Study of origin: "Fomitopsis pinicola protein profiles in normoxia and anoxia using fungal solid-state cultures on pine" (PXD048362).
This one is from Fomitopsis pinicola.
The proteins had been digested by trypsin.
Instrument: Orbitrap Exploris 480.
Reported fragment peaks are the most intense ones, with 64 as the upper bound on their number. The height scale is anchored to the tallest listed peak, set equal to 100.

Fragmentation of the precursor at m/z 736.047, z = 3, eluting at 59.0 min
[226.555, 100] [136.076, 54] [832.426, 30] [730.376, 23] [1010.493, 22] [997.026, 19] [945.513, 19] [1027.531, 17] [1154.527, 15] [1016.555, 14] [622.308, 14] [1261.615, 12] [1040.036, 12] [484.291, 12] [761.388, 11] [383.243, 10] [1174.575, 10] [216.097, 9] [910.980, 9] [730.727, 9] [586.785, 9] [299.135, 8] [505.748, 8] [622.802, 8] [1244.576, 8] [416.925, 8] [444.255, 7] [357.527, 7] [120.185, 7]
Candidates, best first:
1. QSGIGRELGEYALANYTHVK (0.90)
Theoretical neutral mass: 2205.1178 Da
Cleavages seen: 9 of 19
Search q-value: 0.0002
Measured neutral mass: 2205.119 Da
Order taken from the database: Q1-S2, G3-I4, G5-E10, N15-Y16, H18-K20
Marked peaks: Y immonium = 136.076, y7 = 832.426, p-NH3^3 = 730.376, b10-NH3 = 1010.493, y8 = 945.513, b10 = 1027.531, y9 = 1016.555, b12-H2O^2 = 622.308, b12 = 1261.615, y4 = 484.291, y6 = 761.388, y3 = 383.243, b2 = 216.097, y16^2 = 910.980, b11-H2O^2 = 586.785, b10-NH3^2 = 505.748, b12-NH3^2 = 622.802, b12-NH3 = 1244.576